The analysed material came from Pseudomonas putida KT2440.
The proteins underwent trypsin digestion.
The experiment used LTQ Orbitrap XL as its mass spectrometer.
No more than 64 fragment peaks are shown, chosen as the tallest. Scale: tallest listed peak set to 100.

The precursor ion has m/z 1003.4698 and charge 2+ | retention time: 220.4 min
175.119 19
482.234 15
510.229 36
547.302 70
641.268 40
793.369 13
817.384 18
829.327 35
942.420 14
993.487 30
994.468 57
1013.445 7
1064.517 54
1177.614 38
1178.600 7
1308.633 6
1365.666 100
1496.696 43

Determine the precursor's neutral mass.
Multiplying (m/z − 1.00728) by 2 gives a neutral mass of 2004.925 Da.

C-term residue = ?
Arginine (R)

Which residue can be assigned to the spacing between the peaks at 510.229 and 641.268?
Spacing 131.039 -> methionine (M), residue mass 131.040.

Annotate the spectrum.
y1 at 175.119, a5 at 482.234, b5 at 510.229, y5 at 547.302, b6 at 641.268, y7 at 793.369, y15²⁺ at 817.384, b8 at 829.327, b9 at 942.420, y9 at 993.487, p-H2O²⁺ at 994.468, b10 at 1013.445, y10 at 1064.517, y11 at 1177.614, y12 at 1308.633, y13 at 1365.666, y14 at 1496.696

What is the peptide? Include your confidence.
#1 VTGDHMGMLATVMN[Deamidated]GLAMR (confident, 99%)

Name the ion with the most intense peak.
m/z 1365.666 is y13: the last 13 residues (GMLATVMNGLAMR), charge 1+.

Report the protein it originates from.
Uridylate kinase (pyrH, Q88MH8), residues 77 to 95.

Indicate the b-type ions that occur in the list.
b5, b6, b8, b9 and b10.